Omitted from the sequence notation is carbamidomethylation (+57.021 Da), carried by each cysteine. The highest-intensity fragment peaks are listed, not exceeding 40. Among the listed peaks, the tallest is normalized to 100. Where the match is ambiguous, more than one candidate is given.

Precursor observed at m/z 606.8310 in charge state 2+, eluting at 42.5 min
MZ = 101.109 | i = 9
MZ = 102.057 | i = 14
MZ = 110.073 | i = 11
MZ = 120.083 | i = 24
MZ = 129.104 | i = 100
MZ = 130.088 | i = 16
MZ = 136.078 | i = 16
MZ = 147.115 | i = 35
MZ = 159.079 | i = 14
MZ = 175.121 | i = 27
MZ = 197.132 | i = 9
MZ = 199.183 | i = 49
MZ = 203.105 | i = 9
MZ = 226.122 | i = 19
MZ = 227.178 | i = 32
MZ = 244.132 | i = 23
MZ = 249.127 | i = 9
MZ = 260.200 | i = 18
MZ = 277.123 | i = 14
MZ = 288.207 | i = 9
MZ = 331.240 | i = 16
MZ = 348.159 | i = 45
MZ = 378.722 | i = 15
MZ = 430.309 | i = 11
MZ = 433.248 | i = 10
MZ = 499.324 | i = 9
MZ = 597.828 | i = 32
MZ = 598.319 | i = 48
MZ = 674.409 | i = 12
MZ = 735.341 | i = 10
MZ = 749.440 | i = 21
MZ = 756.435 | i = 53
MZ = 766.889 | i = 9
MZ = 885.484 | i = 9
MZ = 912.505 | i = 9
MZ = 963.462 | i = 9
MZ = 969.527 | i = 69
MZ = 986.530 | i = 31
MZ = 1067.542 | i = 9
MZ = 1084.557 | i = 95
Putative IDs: {"KN[+0.9840]GYGQYLLR": "high, 99%"}
Chemical formula: C55H85N15O16
Calculated mass: 1211.6299 Da
Error: +14.5 ppm
Matched intensity: 38%
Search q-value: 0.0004
What each peak is: a(1) at 101.109; imm(Y) at 136.078; y(1) at 175.121; b(2)-H2O at 226.122; b(2) at 244.132; y(2) at 288.207; p-H2O++ at 597.828; p-NH3++ at 598.319; y(6) at 749.440; y(7) at 912.505; y(8) at 969.527; y(9) at 1084.557

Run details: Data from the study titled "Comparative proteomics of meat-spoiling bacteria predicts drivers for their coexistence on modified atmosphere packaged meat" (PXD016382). Sample details: material: bacterial cells; medium: meat simulation medium; time: exponential growth phase. Proteins were subjected to digestion with trypsin. The instrument in this experiment was Q Exactive HF-X; ions were fragmented by HCD.